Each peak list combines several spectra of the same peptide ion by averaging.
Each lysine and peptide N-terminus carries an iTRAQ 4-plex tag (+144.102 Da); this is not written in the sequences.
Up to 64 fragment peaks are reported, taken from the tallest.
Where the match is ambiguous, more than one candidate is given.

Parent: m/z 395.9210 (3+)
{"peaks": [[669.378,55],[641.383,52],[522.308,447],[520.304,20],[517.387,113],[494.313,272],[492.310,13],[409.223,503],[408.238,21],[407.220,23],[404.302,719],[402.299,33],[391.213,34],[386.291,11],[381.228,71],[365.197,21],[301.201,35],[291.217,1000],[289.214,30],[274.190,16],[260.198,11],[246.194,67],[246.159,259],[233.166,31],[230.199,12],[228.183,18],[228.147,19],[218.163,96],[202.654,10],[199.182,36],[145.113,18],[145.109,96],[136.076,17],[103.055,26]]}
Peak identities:
291.217	y1 +K
404.302	y2 +L
202.654	y2(2+)
517.387	y3 +L
246.159	b1 +T
409.223	b2 +Y
522.308	b3 +L
669.378	b4 +F
274.190	y1-17
386.291	y2-18
391.213	b2-18
218.163	a1
381.228	a2
494.313	a3
641.383	a4
136.076	imm(Y)
145.109	cleaved tag
Match: TYLFLLK
Confidence: 0.99
Next best: n/a
Molecular formula: C54[13C]6H96N10[15N]2O12
Theoretical neutral mass: 1184.7413 Da
Cleavages seen: 6 of 6
Residues the ladder does not order: none

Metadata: Species sampled: Plasmodium falciparum. The peptide ions were fragmented by HCD.